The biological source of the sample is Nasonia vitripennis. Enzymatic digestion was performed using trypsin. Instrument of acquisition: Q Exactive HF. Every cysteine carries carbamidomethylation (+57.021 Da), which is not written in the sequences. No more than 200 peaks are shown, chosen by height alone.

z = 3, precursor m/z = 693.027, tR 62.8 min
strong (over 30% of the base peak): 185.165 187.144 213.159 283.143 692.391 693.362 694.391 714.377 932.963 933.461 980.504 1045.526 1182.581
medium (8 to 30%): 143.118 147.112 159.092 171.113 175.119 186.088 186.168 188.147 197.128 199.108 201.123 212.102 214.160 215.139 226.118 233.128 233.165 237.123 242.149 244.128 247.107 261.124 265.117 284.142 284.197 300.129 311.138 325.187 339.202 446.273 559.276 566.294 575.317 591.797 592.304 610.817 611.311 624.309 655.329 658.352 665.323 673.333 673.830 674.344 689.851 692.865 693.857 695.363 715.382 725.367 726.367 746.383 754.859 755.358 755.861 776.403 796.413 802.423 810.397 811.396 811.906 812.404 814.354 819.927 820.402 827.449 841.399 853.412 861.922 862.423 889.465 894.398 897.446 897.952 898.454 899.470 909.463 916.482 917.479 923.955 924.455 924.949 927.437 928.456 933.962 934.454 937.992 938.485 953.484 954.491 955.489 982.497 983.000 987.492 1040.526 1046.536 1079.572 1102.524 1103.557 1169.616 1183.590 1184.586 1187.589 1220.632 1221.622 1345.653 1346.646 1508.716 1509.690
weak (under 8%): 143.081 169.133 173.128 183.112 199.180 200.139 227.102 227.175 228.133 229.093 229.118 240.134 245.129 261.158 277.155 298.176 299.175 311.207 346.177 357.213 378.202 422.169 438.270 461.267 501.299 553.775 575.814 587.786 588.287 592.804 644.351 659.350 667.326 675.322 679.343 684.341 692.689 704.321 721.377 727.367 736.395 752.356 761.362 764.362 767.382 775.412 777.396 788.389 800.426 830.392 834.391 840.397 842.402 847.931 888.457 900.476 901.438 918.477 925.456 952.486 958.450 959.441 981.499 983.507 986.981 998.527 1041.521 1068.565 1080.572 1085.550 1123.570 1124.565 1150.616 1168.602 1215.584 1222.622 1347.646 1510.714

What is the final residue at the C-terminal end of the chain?
Arginine, written R.

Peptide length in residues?
Residues: 18.

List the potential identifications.
  IVAATIYYHENNLESALR, 99%

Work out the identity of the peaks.
175.12 → y1
185.17 → a2
186.17 → a2 M+1
213.16 → b2
214.16 → b2 M+1
226.12 → int(AAT-H2O)
242.15 → int(VAA)
244.13 → int(AAT)
245.13 → int(AAT) M+1
284.20 → b3
357.21 → int(AATI)
378.20 → int(TIY)
438.27 → b5-H2O
446.27 → y4
575.32 → y5
591.80 → y10++
592.30 → y10++ M+1
592.80 → y10++ M+2
655.33 → y17+++
673.33 → y11++
673.83 → y11++ M+1
754.86 → y12++
755.36 → y12++ M+1
755.86 → y12++ M+2
853.41 → y14-NH3++
861.92 → y14++
862.42 → y14++ M+1
897.45 → y15++
897.95 → y15++ M+1
898.45 → y15++ M+2
916.48 → y8
917.48 → y8 M+1
918.48 → y8 M+2
923.96 → y16-H2O++
924.46 → y16-NH3++
924.95 → y16-NH3++ M+1
925.46 → y16-NH3++ M+2
932.96 → y16++
933.46 → y16++ M+1
933.96 → y16++ M+2
982.50 → y17++
983.00 → y17++ M+1
983.51 → y17++ M+2
1045.53 → y9
1046.54 → y9 M+1
1182.58 → y10
1183.59 → y10 M+1
1184.59 → y10 M+2
1345.65 → y11
1346.65 → y11 M+1
1347.65 → y11 M+2
1508.72 → y12